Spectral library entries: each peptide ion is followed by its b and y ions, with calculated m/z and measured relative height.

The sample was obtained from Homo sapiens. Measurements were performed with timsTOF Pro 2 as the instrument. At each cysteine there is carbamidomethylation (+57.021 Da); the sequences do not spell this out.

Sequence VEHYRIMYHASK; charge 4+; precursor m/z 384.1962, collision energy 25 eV
234.14   958 [y2]
303.16   814 [y5(2+)]
305.18   621 [y3]
399.72   372 [b6(2+)]
442.24   704 [y4]
503.27   717 [y8(2+)]
584.80   1000 [y9(2+)]
605.30   704 [y5]
615.30   614 [b9(2+)]
653.33   766 [y10(2+)]
736.34   379 [y6]
1092.53   310 [b8]
1168.59   186 [y9]

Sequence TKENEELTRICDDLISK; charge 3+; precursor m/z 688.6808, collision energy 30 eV
359.19   752 [b3]
460.31   879 [y4]
473.24   596 [b4]
560.29   220 [y9(2+)]
575.34   610 [y5]
607.82   702 [b10(2+)]
610.82   716 [y10(2+)]
667.36   652 [y11(2+)]
690.37   1000 [y6]
745.35   638 [b12(2+)]
796.40   724 [y13(2+)]
802.86   603 [b13(2+)]
850.40   674 [y7]
853.42   163 [y14(2+)]
859.41   660 [b14(2+)]
915.95   610 [b15(2+)]
917.95   809 [y15(2+)]
945.45   440 [b8]
1489.70   369 [b12]

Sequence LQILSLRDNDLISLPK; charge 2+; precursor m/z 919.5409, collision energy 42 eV
244.17   642 [y2]
355.23   848 [b3]
357.25   1000 [y3]
670.45   338 [y6]
824.54   69 [b7]
1168.63   634 [b10]
1283.73   503 [y11]
1594.92   352 [b14]

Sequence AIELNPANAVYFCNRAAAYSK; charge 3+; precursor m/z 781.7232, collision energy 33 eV
314.17   272 [b3]
427.26   254 [b4]
468.25   204 [y4]
541.30   247 [b5]
594.28   254 [y10(2+)]
610.32   254 [y6]
725.35   353 [y12(2+)]
760.87   136 [y13(2+)]
817.89   171 [y14(2+)]
853.41   260 [y15(2+)]
901.94   1000 [y16(2+)]
902.94   252 [b16(2+)]
958.96   761 [y17(2+)]
1015.50   458 [y18(2+)]
1040.49   121 [y9]
1080.02   297 [y19(2+)]
1187.56   169 [y10]
1350.63   53 [y11]

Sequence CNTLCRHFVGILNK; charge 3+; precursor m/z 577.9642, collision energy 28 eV
261.16   392 [y2]
374.24   249 [y3]
376.13   418 [b3]
403.18   468 [b6(2+)]
471.71   561 [b7(2+)]
544.35   384 [y5]
545.24   1000 [b8(2+)]
594.77   477 [b9(2+)]
622.34   511 [y10(2+)]
623.28   772 [b10(2+)]
643.41   207 [y6]
678.88   460 [y11(2+)]
679.83   304 [b11(2+)]
729.41   316 [y12(2+)]
736.37   781 [b12(2+)]
786.43   388 [y13(2+)]
790.48   257 [y7]
793.39   565 [b13(2+)]
805.34   295 [b6]
942.40   207 [b7]
1089.47   131 [b8]
1243.67   165 [y10]

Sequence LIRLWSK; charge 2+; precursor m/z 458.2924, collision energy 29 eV
234.14   500 [y2]
383.28   464 [b3]
496.36   191 [b4]
533.31   722 [y4]
682.44   1000 [b5]
689.41   984 [y5]
769.47   742 [b6]
802.49   335 [y6]

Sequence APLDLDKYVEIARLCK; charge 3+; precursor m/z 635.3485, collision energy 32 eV
282.18   150 [b3]
307.14   136 [y2]
324.19   193 [y5(2+)]
380.73   189 [y6(2+)]
397.21   253 [b4]
420.23   140 [y3]
445.25   184 [y7(2+)]
458.74   302 [b8(2+)]
494.78   393 [y8(2+)]
508.28   163 [b9(2+)]
510.29   319 [b5]
572.80   107 [b10(2+)]
576.32   390 [y9(2+)]
576.33   280 [y4]
625.32   181 [b6]
629.34   204 [b11(2+)]
640.36   207 [y10(2+)]
647.37   414 [y5]
697.88   220 [y11(2+)]
742.91   117 [b13(2+)]
753.41   203 [b7]
754.42   484 [y12(2+)]
760.45   543 [y6]
799.45   139 [b14(2+)]
811.93   971 [y13(2+)]
868.47   1000 [y14(2+)]
879.47   123 [b15(2+)]
889.49   480 [y7]
916.48   353 [b8]
917.00   407 [y15(2+)]
988.56   369 [y8]
1015.55   56 [b9]
1144.59   144 [b10]
1151.62   239 [y9]
1279.72   83 [y10]
1394.75   49 [y11]

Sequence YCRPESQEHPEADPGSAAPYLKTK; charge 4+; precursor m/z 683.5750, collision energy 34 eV
375.23   97 [y6(2+)]
376.26   242 [y3]
410.75   288 [y7(2+)]
489.34   189 [y4]
594.25   227 [b9(2+)]
652.40   152 [y5]
706.30   60 [b5]
742.81   223 [b12(2+)]
749.46   1000 [y6]
772.90   217 [y15(2+)]
793.33   225 [b6]
800.33   560 [b13(2+)]
820.49   159 [y7]
848.85   208 [b14(2+)]
877.37   305 [b15(2+)]
891.53   79 [y8]
920.88   187 [b16(2+)]
921.39   326 [b7]
956.40   189 [b17(2+)]
978.56   52 [y9]
991.92   176 [b18(2+)]
1035.58   157 [y10]
1187.49   101 [b9]
1599.65   69 [b13]

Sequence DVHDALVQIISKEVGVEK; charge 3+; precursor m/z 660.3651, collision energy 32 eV
276.16   297 [y2]
352.16   341 [b3]
394.73   218 [y7(2+)]
432.25   192 [y4]
438.25   47 [y8(2+)]
439.72   171 [b8(2+)]
467.19   189 [b4]
494.79   202 [y9(2+)]
531.31   244 [y5]
538.23   152 [b5]
615.36   278 [y11(2+)]
651.31   465 [b6]
660.36   706 [y6]
660.37   1000 [b12(2+)]
664.89   635 [y12(2+)]
721.43   192 [y13(2+)]
724.89   270 [b13(2+)]
750.38   184 [b7]
756.95   333 [y14(2+)]
774.43   213 [b14(2+)]
788.45   163 [y7]
802.94   273 [b15(2+)]
814.47   207 [y15(2+)]
875.48   336 [y8]
878.44   181 [b8]
883.00   291 [y16(2+)]
916.99   168 [b17(2+)]
988.57   270 [y9]
991.52   168 [b9]
1101.65   144 [y10]
1104.60   202 [b10]
1191.64   105 [b11]
1328.78   168 [y12]

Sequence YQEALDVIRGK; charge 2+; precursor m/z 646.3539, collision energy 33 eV
292.13   628 [b2]
421.17   737 [b3]
473.32   621 [y4]
492.21   876 [b4]
572.39   905 [y5]
605.29   562 [b5]
687.41   460 [y6]
720.32   1000 [b6]
800.50   241 [y7]
871.54   350 [y8]
1000.58   635 [y9]

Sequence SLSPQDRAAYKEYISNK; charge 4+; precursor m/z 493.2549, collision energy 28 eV
348.19   819 [y3]
441.24   970 [y7(2+)]
461.27   398 [y4]
513.27   744 [b5]
522.77   970 [y8(2+)]
624.34   654 [y5]
671.86   654 [y11(2+)]
729.37   1000 [y12(2+)]
753.38   714 [y6]
755.37   684 [b13(2+)]
784.39   790 [b7]
793.40   782 [y13(2+)]
841.93   857 [y14(2+)]
855.43   586 [b8]
881.47   158 [y7]
1044.54   256 [y8]
1115.57   384 [y9]

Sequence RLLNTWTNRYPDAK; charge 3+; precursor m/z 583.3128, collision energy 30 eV
218.15   255 [y2]
383.28   106 [b3]
430.23   216 [y4]
443.25   203 [b7(2+)]
497.32   132 [b4]
578.32   236 [b9(2+)]
593.29   123 [y5]
598.37   503 [b5]
659.85   223 [b10(2+)]
708.38   149 [b11(2+)]
749.39   137 [y6]
765.89   1000 [b12(2+)]
784.45   118 [b6]
801.41   117 [b13(2+)]
863.44   100 [y7]
885.49   137 [b7]
964.48   91 [y8]

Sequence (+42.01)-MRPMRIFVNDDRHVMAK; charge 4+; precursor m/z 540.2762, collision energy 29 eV
330.16   1000 [b2]
349.19   752 [y3]
371.21   860 [y6(2+)]
428.73   752 [y7(2+)]
486.24   922 [y8(2+)]
537.29   542 [b8(2+)]
543.26   70 [y9(2+)]
585.32   1000 [y5]
592.80   604 [y10(2+)]
594.31   744 [b9(2+)]
651.83   822 [b10(2+)]
666.33   612 [y11(2+)]
714.35   930 [b5]
722.87   760 [y12(2+)]
787.39   791 [b12(2+)]

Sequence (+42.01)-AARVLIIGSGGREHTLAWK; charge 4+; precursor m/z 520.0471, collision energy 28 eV
277.18   25 [b5(2+)]
333.19   91 [y2]
333.72   60 [b6(2+)]
341.19   87 [b3]
378.21   21 [y6(2+)]
390.26   19 [b7(2+)]
404.23   96 [y3]
418.77   38 [b8(2+)]
440.26   288 [b4]
442.73   19 [y7(2+)]
462.29   14 [b9(2+)]
490.80   11 [b10(2+)]
517.31   62 [y4]
520.79   24 [y8(2+)]
549.30   18 [y9(2+)]
553.35   668 [b5]
577.81   111 [y10(2+)]
597.36   19 [b12(2+)]
618.36   48 [y5]
621.32   176 [y11(2+)]
649.83   1000 [y12(2+)]
661.88   24 [b13(2+)]
666.43   1000 [b6]
706.38   344 [y13(2+)]
730.41   15 [b14(2+)]
755.42   16 [y6]
762.92   64 [y14(2+)]
779.51   77 [b7]
780.93   25 [b15(2+)]
819.46   18 [y15(2+)]
836.54   62 [b8]
837.48   15 [b16(2+)]
868.99   18 [y16(2+)]
872.99   10 [b17(2+)]
884.46   12 [y7]
923.57   18 [b9]
1040.56   12 [y8]
1154.61   7 [y10]
1241.64   4 [y11]
1298.66   19 [y12]